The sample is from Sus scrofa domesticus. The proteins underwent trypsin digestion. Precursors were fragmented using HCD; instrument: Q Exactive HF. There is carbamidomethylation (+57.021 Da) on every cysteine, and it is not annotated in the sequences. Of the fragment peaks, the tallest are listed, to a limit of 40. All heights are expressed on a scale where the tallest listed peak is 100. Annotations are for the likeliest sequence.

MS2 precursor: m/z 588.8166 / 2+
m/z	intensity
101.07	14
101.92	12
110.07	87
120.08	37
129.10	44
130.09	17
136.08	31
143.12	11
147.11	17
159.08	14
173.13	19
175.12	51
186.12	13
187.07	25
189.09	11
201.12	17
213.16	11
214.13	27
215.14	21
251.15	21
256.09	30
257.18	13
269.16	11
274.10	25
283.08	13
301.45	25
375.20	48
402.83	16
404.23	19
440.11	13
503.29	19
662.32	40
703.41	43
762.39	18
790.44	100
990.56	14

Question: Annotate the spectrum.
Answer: 101.07 -> imm Q | 159.08 -> a2 | 175.12 -> y1 | 187.07 -> b2 | 256.09 -> b3-H2O | 274.10 -> b3 | 404.23 -> y3 | 503.29 -> y4 | 703.41 -> y6 | 790.44 -> y7 | 990.56 -> y9

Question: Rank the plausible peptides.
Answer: ADSLSSLVTQR - 99%

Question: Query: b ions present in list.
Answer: b2 and b3.